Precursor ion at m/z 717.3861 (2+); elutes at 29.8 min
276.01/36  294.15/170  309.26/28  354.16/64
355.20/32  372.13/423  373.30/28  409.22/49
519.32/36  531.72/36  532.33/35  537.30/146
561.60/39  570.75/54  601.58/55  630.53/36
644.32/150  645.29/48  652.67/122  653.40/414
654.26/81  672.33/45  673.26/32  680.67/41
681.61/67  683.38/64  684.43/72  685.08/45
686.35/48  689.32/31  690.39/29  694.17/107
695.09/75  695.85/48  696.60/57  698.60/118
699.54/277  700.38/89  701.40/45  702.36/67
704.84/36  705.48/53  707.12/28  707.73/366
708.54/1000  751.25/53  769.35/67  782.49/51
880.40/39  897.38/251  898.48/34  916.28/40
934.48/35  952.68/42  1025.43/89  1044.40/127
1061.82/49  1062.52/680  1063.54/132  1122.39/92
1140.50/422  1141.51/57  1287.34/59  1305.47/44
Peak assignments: y2 = 294.15, y3 = 409.22, y4 = 537.30, y6 = 751.25, y9 = 1062.52, y9^2+ = 531.72, y12^2+ = 653.40, b4 = 372.13, b7 = 683.38, b8 = 782.49, b9 = 897.38, b10 = 1025.43, b11 = 1140.50, y4-H2O = 519.32, b4-H2O = 354.16, b9-NH3 = 880.40, b11-H2O = 1122.39, b12^2+ or y12-H2O^2+ = 644.32, precursor-H2O^2+ = 708.54, b4 13C = 373.30, b9 13C = 898.48, y9 13C = 1063.54, b11 13C = 1141.51
Putative IDs: {"KGADPTLVDKDFK": "confident, 99%"}
Mods: none | Calculated mass: 1432.7562 Da | Precursor mass error: +1.0 ppm | Bond coverage: 7 of 12 | Protein match: Ankyrin repeat domain-containing protein 55 (ANKRD55, Q3KP44) | Protein positions: 184-196 | Species: Homo sapiens | Measured neutral mass: 1432.758 Da | Order not fixed by the main ion series: G2-D4, P5-L7, F12-K13

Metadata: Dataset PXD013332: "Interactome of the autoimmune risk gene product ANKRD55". Species of origin: Homo sapiens. The sample: strain: HEK293; material: cells; genotype: overexpression of FLAG-ANKRD55 isoform 001; extract: total protein extract, FLAG immunoprecipitate; method: nanoLC-MS/MS, LTQ Orbitrap XL, DDA CID. Cleavage enzyme: trypsin. The technique used to fragment the peptides was CID. Low-resolution MS/MS; allow 0.5 m/z on fragment masses.